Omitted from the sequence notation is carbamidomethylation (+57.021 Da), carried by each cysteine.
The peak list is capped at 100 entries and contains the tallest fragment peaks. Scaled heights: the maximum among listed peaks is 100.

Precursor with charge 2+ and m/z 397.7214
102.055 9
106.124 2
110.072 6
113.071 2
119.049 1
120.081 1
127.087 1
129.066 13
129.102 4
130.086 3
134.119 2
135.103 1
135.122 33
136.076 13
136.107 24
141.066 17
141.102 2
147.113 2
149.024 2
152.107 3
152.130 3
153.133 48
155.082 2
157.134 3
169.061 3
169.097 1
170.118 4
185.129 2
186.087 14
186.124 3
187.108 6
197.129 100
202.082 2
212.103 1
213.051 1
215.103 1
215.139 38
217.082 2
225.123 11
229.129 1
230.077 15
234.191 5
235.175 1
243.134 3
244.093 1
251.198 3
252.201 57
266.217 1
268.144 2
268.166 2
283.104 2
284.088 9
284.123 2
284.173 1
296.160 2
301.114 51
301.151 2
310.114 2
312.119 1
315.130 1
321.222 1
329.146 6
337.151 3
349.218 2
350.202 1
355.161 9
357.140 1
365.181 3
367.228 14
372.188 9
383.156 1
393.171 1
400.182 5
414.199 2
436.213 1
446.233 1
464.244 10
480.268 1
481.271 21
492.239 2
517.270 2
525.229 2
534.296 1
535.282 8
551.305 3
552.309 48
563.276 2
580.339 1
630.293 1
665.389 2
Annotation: y1+ (153.133), y2+ (252.201), y3+ (367.228), y4+ (481.271), y5+ (552.309), y6+ (665.389), b2+ (243.134), y1-H2O+ (135.122), y1-NH3+ (136.107), y2-H2O+ (234.191), y2-NH3+ (235.175), y3-H2O+ (349.218), y3-NH3+ (350.202), y4-NH3+ (464.244), y5-H2O+ (534.296), y5-NH3+ (535.282), y5-NH3++ (268.144), b2-H2O+ (225.123), b3-H2O+ (296.160), b5-H2O+ (525.229), a1+ (102.055), a2+ (215.139), int LA-CO (157.134), int LA (185.129), int AN (186.087), int DV-CO (187.108), int ND-CO (202.082), int DV (215.103), int ND (230.077), int AND (301.114), int NDV (329.146), int ANDV (400.182), int LAND (414.199)
Peptide candidates: {"ELANDVK[Label:13C(6)]": "secure"}
Chemical formula: C27[13C]6H57N9O13
Calculated mass: 793.4277 Da
Precursor error: +0.7 ppm
Share of listed intensity explained: 63%
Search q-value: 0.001
Protein: Sulfhydryl oxidase 1 (Qsox1, Q8BND5)
Neutral mass: 793.428 Da

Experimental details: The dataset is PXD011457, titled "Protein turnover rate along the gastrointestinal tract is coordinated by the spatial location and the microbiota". The sample was sourced from Mus musculus. Recorded for this sample: treatment: germ-free. The proteins were cleaved with trypsin. Precursors were fragmented using HCD.